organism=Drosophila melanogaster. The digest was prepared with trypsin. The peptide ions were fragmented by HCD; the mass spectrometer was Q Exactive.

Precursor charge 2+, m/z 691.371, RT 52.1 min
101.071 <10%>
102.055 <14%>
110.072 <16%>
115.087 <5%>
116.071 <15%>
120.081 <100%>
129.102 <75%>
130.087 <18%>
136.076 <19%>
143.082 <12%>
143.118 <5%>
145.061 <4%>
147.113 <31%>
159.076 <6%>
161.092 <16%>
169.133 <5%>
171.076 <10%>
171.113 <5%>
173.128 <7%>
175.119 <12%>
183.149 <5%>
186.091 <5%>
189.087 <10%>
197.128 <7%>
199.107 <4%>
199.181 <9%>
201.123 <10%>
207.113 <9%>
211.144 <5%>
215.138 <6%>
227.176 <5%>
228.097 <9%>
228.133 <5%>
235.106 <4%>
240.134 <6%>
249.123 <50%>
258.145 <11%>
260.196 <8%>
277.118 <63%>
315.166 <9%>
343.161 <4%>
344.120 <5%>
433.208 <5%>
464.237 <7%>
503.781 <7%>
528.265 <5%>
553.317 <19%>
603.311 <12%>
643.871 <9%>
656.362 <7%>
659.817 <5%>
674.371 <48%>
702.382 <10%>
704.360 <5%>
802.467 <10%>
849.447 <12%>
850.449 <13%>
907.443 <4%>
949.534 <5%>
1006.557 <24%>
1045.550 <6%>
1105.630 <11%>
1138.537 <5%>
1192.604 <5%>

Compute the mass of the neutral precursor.
First m/z − 1.00728, then × 2: 1380.727 Da.

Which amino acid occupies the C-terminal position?
Lysine [K].

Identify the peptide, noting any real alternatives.
FEVGFKPLSTEK
Match probability: 99%
Alternatives: none close

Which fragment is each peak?
147.113 = y1, 464.237 = y4, 674.371 = y6, 802.467 = y7, 949.534 = y8, 1006.557 = y9, 503.781 = y9++, 1105.630 = y10, 553.317 = y10++, 277.118 = b2, 433.208 = b4, 129.102 = y1-H2O, 130.087 = y1-NH3, 258.145 = y2-H2O, 656.362 = y6-H2O, 249.123 = a2, 161.092 = int. ST-CO, 171.076 = int. ST-H2O, 173.128 = int. LS-CO, 183.149 = int. PL-CO, 189.087 = int. ST, 201.123 = int. LS, 211.144 = int. PL, 528.265 = int. PLSTE, 102.055 = immonium E, 120.081 = immonium F

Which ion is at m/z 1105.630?
mz=1105.630; ion=y10; description=the last 10 residues (VGFKPLSTEK), charge 1+

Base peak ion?
The peak at m/z 120.081 is assigned to immonium F, which represents the immonium ion of phenylalanine.

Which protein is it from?
DNA replication licensing factor Mcm7 (Mcm7, Q9XYU0), residues 134 to 145.